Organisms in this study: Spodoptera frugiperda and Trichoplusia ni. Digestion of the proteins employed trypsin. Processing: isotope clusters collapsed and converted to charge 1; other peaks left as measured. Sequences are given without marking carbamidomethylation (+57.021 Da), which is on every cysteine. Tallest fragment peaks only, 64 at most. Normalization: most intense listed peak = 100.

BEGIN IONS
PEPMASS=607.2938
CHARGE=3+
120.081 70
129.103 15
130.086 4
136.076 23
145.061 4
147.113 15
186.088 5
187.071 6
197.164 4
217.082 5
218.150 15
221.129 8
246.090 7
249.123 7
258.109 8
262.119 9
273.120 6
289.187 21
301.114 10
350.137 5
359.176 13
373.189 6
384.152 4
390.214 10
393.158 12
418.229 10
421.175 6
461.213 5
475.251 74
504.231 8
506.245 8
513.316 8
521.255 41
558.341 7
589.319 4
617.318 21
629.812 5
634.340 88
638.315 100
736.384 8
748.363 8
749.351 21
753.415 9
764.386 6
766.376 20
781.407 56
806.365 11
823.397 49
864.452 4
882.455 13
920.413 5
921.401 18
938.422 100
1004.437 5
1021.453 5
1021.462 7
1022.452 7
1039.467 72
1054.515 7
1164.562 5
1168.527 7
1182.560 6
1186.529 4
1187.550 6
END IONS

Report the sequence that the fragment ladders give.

A neutral mass of 1818.860 Da follows from the precursor at m/z 607.2938 with charge 3+.

Series: y; read from: C-terminus; start: water plus a proton (19.018):
y1 147.113: +128.095 = K
y2 218.150: +71.037 = A
y3 289.187: +71.037 = A
y4 418.229: +129.042 = E
y5 475.251: +57.022 = G
y6 638.315: +163.064 = Y
y7 766.376: +128.061 = Q
y8 823.397: +57.021 = G
y9 938.422: +115.025 = perhaps D
y10 1039.467: +101.045 = T
y11 1186.529: +147.062 = F
From the final y ion to the full peptide (MH+): 633.34 = a gap of unknown composition

b ladder, starting at 1.007 for a proton, read from the N-terminus:
b? 390.214: +389.207 = a gap of unknown composition
b? 521.255: +131.041 = M
b? 634.340: +113.085 = L/I
b? 781.407: +147.067 = F
b? 882.455: +101.048 = T
b? 1182.560: +300.105 = a gap that fits H + Y, or N + W (order open)

Reading, N- to C-terminus: [gap 389.207]MLFT[gap 115.025]GQYGEAAK (unresolved stretches are given as masses). L stands for leucine or isoleucine, which have the same mass.

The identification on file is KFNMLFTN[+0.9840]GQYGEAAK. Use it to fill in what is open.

Gap 389.207 -> KFN (389.206)
Gap 115.025 -> N[+0.9840] (115.027)
Calculated mass 1818.861 Da; observed 1818.860 Da.

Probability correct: 0.99
Labelled peaks: y1 147.113 | y2 218.150 | y3 289.187 | y4 418.229 | y5 475.251 | y6 638.315 | y7 766.376 | y8 823.397 | y9 938.422 | y10 1039.467 | y11 1186.529 | b3 390.214 | b4 521.255 | b5 634.340 | b6 781.407 | b7 882.455 | b10 1182.560 | y1-H2O 129.103 | y1-NH3 130.086 | y7-H2O 748.363 | y7-NH3 749.351 | y8-NH3 806.365 | y9-H2O 920.413 | y9-NH3 921.401 | y10-H2O 1021.462 | y10-NH3 1022.452 | y11-H2O 1168.527 | b3-NH3 373.189 | b4-NH3 504.231 | b5-NH3 617.318 | b6-NH3 764.386 | b7-H2O 864.452 | b10-H2O 1164.562 | a6 753.415 | GQ internal 186.088 | GE internal 187.071 | TN[+0.9840] internal 217.082 | FT-CO internal 221.129 | NM internal 246.090 | FT internal 249.123 | GEA internal 258.109 | FN internal 262.119 | N[+0.9840]GQ internal 301.114 | YGE internal 350.137 | NML internal 359.176 | FNM internal 393.158 | FTN[+0.9840]G internal 421.175 | FNML internal 506.245 | immonium F 120.081 | immonium Y 136.076